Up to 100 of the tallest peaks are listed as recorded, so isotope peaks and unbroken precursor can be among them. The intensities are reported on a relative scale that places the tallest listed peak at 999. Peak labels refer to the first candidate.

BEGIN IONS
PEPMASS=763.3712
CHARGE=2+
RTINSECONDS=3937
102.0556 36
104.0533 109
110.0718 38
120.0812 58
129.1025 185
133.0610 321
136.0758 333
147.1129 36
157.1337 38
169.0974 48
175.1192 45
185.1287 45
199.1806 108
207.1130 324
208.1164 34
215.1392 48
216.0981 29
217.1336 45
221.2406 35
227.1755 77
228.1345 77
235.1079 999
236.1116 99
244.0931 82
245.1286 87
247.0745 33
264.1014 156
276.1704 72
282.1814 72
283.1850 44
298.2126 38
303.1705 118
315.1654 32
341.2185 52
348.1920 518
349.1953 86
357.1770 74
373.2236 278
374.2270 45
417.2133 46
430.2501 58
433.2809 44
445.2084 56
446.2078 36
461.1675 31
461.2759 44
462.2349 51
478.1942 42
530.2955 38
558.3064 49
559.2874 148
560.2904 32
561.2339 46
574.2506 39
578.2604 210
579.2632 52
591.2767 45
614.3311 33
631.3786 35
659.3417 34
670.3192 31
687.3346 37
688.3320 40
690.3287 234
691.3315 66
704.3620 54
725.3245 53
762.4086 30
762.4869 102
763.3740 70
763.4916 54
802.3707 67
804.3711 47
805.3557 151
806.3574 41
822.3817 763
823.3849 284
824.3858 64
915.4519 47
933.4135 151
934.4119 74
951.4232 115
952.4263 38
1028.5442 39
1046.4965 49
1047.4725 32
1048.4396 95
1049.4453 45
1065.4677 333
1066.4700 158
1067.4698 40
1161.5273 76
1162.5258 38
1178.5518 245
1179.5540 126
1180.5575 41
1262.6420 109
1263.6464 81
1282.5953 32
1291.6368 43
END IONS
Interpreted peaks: 102.0556 = Imm-E, 104.0533 = Imm-M, 120.0812 = Imm-F, 133.0610 = y1, 136.0758 = Imm-Y, 157.1337 = int(AI-CO), 185.1287 = int(AI), 199.1806 = int(IL-CO), 207.1130 = a2, 208.1164 = a2 13C, 216.0981 = int(NE-CO), 217.1336 = int(PF-CO), 227.1755 = int(IL), 228.1345 = int(LN), 235.1079 = b2, 236.1116 = b2 13C, 244.0931 = int(NE), 245.1286 = int(PF), 247.0745 = y2-NH3, 264.1014 = y2, 276.1704 = int(FK), 298.2126 = int(AIL), 315.1654 = int(KGE), 341.2185 = int(ILN), 348.1920 = b3, 349.1953 = b3 13C, 357.1770 = int(LNE), 373.2236 = int(PFK), 374.2270 = int(PFK) 13C, 433.2809 = a4, 446.2078 = int(KGEM), 461.2759 = b4, 462.2349 = int(FKGE), 559.2874 = int(PFKGE), 560.2904 = int(PFKGE) 13C, 561.2339 = y5-NH3, 578.2604 = y5, 579.2632 = y5 13C, 687.3346 = b6-NH3, 690.3287 = int(PFKGEM), 691.3315 = int(PFKGEM) 13C, 704.3620 = b6, 725.3245 = y6, 763.3740 = p^2+, 804.3711 = y7-H2O, 805.3557 = y7-NH3, 806.3574 = y7-NH3 13C, 822.3817 = y7, 823.3849 = y7 13C, 824.3858 = y7 13C2, 933.4135 = y8-H2O, 934.4119 = y8-H2O 13C, 951.4232 = y8, 952.4263 = y8 13C, 1048.4396 = y9-NH3, 1049.4453 = y9-NH3 13C, 1065.4677 = y9, 1066.4700 = y9 13C, 1067.4698 = y9 13C2, 1161.5273 = y10-NH3, 1162.5258 = y10-NH3 13C, 1178.5518 = y10, 1179.5540 = y10 13C, 1180.5575 = y10 13C2, 1262.6420 = b11, 1263.6464 = b11 13C, 1291.6368 = y11
Matches:
#1 YAILNEPFKGEMN - secure, 99%
PTMs: none
Elemental formula: C69H104N16O21S
Calculated monoisotopic mass: 1524.7283 Da
Error: -0.3 ppm
Intensity explained: 84%
From protein: Chromodomain-helicase-DNA-binding protein 4 (CHD4, Q14839)
Location: 1758-1770
Order not shown by the fragments: Y1-A2, K9-E11

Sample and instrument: Organism of origin: Homo sapiens. Sample conditions: material: bladder tissue; method: LC-MS/MS, Q Exactive HF. These are HCD spectra.